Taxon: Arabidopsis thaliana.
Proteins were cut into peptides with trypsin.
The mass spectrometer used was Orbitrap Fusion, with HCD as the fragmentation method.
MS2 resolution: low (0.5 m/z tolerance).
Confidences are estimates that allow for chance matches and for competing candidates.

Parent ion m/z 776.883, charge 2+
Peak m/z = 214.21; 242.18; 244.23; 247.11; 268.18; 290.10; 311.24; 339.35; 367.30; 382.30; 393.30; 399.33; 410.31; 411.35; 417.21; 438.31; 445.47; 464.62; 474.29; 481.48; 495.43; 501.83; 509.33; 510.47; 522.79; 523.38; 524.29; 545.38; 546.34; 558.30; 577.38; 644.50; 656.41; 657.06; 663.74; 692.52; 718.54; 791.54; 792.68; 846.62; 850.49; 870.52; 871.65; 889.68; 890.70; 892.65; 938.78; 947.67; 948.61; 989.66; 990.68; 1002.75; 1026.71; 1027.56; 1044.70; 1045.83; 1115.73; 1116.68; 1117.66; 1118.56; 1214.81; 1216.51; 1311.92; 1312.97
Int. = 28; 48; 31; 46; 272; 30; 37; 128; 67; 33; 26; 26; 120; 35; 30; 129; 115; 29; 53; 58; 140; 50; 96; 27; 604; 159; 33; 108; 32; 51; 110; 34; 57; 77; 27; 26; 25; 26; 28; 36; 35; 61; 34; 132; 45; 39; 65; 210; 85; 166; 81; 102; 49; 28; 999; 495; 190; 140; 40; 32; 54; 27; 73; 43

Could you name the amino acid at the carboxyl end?
Residue: arginine (R).

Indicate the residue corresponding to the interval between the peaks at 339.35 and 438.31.
The step is 98.96; valine (V) has residue mass 99.07 and matches it.

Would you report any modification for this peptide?
No modification to report.

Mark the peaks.
1044.70 (y10), 522.79 (y10++), 1045.83 (y10 13C), 947.67 (y9), 1115.73 (y11), 438.31 (b5), 339.35 (b4), 410.31 (a5), 577.38 (y5), 509.33 (b6), 948.61 (y9 13C), 1311.92 (y13), 481.48 (a6), 1214.81 (y12), 1026.71 (y10-H2O), 242.18 (b3), 1312.97 (y13 13C), 311.24 (a4), 850.49 (y8), 214.21 (a3), 510.47 (b6 13C), 692.52 (y6)

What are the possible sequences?
VAAPVAPPSADSAEDR, probability 99%

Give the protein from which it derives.
Omega-6 fatty acid desaturase, chloroplastic (FAD6, P46312), residues 70 to 85.

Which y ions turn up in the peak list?
y5, y6, y8, y9, y10, y11, y12 and y13.

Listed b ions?
b3, b4, b5 and b6.